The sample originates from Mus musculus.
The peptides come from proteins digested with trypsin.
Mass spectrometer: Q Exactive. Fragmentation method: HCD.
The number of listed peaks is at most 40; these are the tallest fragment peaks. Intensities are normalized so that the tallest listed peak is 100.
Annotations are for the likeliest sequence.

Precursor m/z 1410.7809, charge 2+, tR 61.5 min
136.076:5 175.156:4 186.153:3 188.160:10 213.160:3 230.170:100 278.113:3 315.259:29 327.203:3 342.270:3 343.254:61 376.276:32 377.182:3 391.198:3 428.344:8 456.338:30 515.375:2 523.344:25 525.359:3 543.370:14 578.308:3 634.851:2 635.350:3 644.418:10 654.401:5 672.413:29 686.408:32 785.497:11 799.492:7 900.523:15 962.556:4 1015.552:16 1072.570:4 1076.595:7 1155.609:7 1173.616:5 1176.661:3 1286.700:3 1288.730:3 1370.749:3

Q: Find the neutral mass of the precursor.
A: Subtract 1.00728 from the m/z and multiply the result by 2: 2819.547 Da.

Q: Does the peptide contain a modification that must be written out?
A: Yes, as follows: a TMT 6/10/11-plex tag on the N-terminus, oxidation on M11 and a TMT 6/10/11-plex tag on K20.

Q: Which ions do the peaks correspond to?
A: 376.28 -> y1 +K(tmt) | 523.34 -> y2 +F | 686.41 -> y3 +Y | 799.49 -> y4 +I | 962.56 -> y5 +Y | 1076.60 -> y6 +N | 343.25 -> b1 +(tmt)-L | 456.34 -> b2 +I | 543.37 -> b3 +S | 672.41 -> b4 +E | 785.50 -> b5 +L | 900.52 -> b6 +D | 1015.55 -> b7 +D | 1072.57 -> b8 +G | 1173.62 -> b9 +T | 1286.70 -> b10 +L | 525.36 -> b3-H2O | 654.40 -> b4-H2O | 1155.61 -> b9-H2O | 315.26 -> a1 | 428.34 -> a2 | 515.38 -> a3 | 644.42 -> a4 | 213.16 -> int. VL | 278.11 -> int. NY | 327.20 -> int. LVN | 377.18 -> int. VNY | 391.20 -> int. NYI | 136.08 -> imm(Y) | 230.17 -> whole tag

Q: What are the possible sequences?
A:
- (tmt)-LISELDDGTLM(ox)VLVNYIYFK(tmt), confident